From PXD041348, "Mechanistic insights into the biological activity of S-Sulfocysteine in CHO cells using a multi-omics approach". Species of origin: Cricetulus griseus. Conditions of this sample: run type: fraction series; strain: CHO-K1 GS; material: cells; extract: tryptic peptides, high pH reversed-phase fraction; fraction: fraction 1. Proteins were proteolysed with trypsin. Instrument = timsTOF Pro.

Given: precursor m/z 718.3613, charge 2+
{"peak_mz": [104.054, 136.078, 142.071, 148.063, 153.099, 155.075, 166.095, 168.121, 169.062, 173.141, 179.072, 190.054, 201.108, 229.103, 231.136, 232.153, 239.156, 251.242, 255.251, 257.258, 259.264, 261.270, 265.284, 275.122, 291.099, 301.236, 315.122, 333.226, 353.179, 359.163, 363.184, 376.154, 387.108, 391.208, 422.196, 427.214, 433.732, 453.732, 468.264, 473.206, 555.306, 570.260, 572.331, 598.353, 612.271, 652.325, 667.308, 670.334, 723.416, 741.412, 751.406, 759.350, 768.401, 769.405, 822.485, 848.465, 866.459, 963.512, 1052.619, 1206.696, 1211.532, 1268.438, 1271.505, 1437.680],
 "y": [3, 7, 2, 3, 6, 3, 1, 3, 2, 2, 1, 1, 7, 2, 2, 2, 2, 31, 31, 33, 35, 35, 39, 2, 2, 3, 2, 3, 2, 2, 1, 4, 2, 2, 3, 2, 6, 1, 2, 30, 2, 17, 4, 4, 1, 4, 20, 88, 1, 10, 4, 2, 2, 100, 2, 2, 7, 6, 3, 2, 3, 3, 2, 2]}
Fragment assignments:
mz,ion
769.405,b4
670.334,b3
473.206,y4
667.308,y6
570.260,y5
741.412,a4
136.078,immonium Y
866.459,b5
963.512,b6
652.325,b3-H2O
376.154,y3
104.054,immonium M
148.063,y1
555.306,b2
Possible identities:
1. (+304.21)-SYDVPPPPME: very high
Modifications: a TMTpro tag on the N-terminus
Mass error: +3.8 ppm
Matched intensity: 49%
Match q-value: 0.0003
Neutral mass: 1434.708 Da
Order taken from the database: S1-Y2, P8-M9